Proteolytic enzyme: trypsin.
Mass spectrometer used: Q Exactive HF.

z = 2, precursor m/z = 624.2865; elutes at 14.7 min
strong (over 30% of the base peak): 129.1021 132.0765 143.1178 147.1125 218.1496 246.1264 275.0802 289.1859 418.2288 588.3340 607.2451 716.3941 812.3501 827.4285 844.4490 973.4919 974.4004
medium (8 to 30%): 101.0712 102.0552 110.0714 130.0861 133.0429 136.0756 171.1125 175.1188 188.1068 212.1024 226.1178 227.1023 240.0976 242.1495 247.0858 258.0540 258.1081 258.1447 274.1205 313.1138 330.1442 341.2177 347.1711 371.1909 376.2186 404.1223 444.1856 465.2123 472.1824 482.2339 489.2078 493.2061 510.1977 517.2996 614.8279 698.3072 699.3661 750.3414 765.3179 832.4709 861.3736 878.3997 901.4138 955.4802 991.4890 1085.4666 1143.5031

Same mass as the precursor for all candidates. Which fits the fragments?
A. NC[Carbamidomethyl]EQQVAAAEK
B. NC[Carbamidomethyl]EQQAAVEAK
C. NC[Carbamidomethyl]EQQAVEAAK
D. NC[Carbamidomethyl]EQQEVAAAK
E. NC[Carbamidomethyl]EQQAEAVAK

Choose C, NC[Carbamidomethyl]EQQAVEAAK. The matched b and y ions number 8 for A, 9 for B, 11 for C, 9 for D and 9 for E.

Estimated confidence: very strong, 99%
Interpreted peaks: [(101.0712, "Q immonium"), (102.0552, "E immonium"), (129.1021, "y1-H2O"), (130.0861, "y1-NH3"), (133.0429, "C(cam) immonium"), (147.1125, "y1"), (218.1496, "y2"), (247.0858, "a2"), (258.0540, "b2-NH3"), (275.0802, "b2"), (289.1859, "y3"), (371.1909, "internal-AVEA"), (404.1223, "b3"), (418.2288, "y4"), (517.2996, "y5"), (588.3340, "y6"), (699.3661, "y7-NH3"), (716.3941, "y7"), (827.4285, "y8-NH3"), (844.4490, "y8"), (955.4802, "y9-H2O"), (973.4919, "y9")]